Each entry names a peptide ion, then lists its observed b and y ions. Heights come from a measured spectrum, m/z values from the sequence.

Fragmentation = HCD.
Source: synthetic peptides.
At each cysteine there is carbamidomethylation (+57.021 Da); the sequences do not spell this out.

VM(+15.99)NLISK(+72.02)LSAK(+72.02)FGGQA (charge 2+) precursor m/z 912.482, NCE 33
218.114 = 374 = y2
247.111 = 414 = b2
275.135 = 196 = y3
332.156 = 217 = y4
361.154 = 860 = b3
474.238 = 1000 = b4
479.225 = 665 = y5
587.322 = 314 = b5
674.354 = 115 = b6
679.341 = 253 = y6
874.470 = 202 = b7
987.554 = 120 = b8

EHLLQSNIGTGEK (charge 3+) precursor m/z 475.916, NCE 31
147.113 = 244 = y1
167.092 = 1 = y3²⁺
217.616 = 30 = y4²⁺
267.109 = 224 = b2
276.155 = 76 = y2
302.669 = 17 = y6²⁺
311.171 = 81 = b5²⁺
333.177 = 147 = y3
354.687 = 16 = b6²⁺
359.690 = 1 = y7²⁺
380.193 = 401 = b3
411.709 = 5 = b7²⁺
434.225 = 181 = y4
468.251 = 5 = b8²⁺
491.246 = 1000 = y5
493.277 = 239 = b4
523.777 = 3 = y10²⁺
604.330 = 210 = y6
621.336 = 164 = b5
708.367 = 78 = b6
718.373 = 63 = y7
805.405 = 141 = y8
822.410 = 147 = b7
992.516 = 1 = b9

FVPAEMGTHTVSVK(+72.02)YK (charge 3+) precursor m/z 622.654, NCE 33
147.113 = 157 = y1
247.144 = 223 = b2
310.176 = 301 = y2
510.292 = 252 = y3
517.287 = 122 = y8²⁺
567.811 = 24 = y9²⁺
596.322 = 140 = y10²⁺
609.361 = 79 = y4
661.842 = 259 = y11²⁺
696.393 = 411 = y5
726.364 = 334 = y12²⁺
761.882 = 643 = y13²⁺
795.461 = 284 = y6
810.409 = 1000 = y14²⁺
896.509 = 378 = y7
1033.568 = 181 = y8
1134.615 = 54 = y9
1191.637 = 199 = y10
1322.677 = 88 = y11
1451.720 = 35 = y12
1522.757 = 9 = y13